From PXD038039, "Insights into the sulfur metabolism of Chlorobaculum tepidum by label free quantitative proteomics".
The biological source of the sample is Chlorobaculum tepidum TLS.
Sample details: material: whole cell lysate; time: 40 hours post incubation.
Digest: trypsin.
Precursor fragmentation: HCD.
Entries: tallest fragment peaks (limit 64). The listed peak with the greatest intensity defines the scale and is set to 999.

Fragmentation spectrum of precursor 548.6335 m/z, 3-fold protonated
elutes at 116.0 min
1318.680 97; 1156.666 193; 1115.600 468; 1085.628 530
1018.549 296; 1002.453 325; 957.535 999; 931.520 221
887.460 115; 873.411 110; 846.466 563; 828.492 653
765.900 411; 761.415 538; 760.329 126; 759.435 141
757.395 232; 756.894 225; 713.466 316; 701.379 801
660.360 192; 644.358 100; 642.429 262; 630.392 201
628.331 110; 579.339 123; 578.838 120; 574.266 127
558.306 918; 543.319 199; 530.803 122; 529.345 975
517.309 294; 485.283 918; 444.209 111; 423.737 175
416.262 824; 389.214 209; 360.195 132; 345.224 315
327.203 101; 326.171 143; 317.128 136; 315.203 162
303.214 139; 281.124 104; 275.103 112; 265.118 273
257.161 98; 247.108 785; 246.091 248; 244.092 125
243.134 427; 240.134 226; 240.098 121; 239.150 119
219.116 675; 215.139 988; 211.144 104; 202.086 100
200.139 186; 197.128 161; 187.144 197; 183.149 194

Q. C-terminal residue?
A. Arginine, R.

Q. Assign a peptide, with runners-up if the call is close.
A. IEGGMAKEDAILAAVR
Confidence: 99%
Other contenders: -

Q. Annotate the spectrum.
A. y3 at 345.224, y4 at 416.262, y5 at 529.345, y6 at 642.429, y7 at 713.466, y8 at 828.492, y9 at 957.535, y10 at 1085.628, y10^2 at 543.319, y11 at 1156.666, y11^2 at 578.838, y12^2 at 644.358, y14^2 at 701.379, y15^2 at 765.900, b2 at 243.134, b10 at 1002.453, y2-NH3 at 257.161, y15-H2O^2 at 756.894, a2 at 215.139, int. AK at 200.139, int. EGG at 244.092, int. GGM at 246.091, int. GGMA at 317.128, int. AKED at 444.209, y11^2 isotope at 579.339, y15-H2O^2 isotope at 757.395
Another precursor seems to contribute: M(ox)VIGIPSGITEVEKR, 3+, precursor 548.97. Ions: y2 at 303.214, b3 at 360.195, y6 at 761.415, y8 at 931.520, y9 at 1018.549, y10 at 1115.600